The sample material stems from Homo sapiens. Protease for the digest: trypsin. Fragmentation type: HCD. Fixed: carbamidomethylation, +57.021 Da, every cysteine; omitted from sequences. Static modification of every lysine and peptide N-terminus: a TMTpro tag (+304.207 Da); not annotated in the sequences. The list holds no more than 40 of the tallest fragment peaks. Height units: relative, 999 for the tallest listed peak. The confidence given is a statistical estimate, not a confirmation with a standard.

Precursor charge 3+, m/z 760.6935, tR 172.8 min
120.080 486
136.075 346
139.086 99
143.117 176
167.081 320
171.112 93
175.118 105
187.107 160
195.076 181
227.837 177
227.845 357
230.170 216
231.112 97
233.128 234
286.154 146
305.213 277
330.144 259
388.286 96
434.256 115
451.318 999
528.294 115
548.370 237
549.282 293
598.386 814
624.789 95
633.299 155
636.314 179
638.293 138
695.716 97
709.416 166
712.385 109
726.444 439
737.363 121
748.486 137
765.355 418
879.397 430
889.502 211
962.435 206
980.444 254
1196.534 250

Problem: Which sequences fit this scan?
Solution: EDSENTFS[+79.9663]PYQFK, very strong

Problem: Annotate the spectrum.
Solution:
m/z 451.318: y1
m/z 598.386: y2
m/z 726.444: y3
m/z 889.502: y4
m/z 434.256: b1
m/z 549.282: b2
m/z 636.314: b3
m/z 765.355: b4
m/z 879.397: b5
m/z 980.444: b6
m/z 709.416: y3-NH3
m/z 528.294: y6-H3PO4 2+
m/z 962.435: b6-H2O
m/z 1196.534: b8-H3PO4
m/z 737.363: a4
m/z 120.080: imm. F
m/z 136.075: imm. Y
m/z 305.213: whole tag

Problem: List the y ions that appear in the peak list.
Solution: y1, y2, y3 and y4.

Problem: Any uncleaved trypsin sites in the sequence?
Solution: There are none.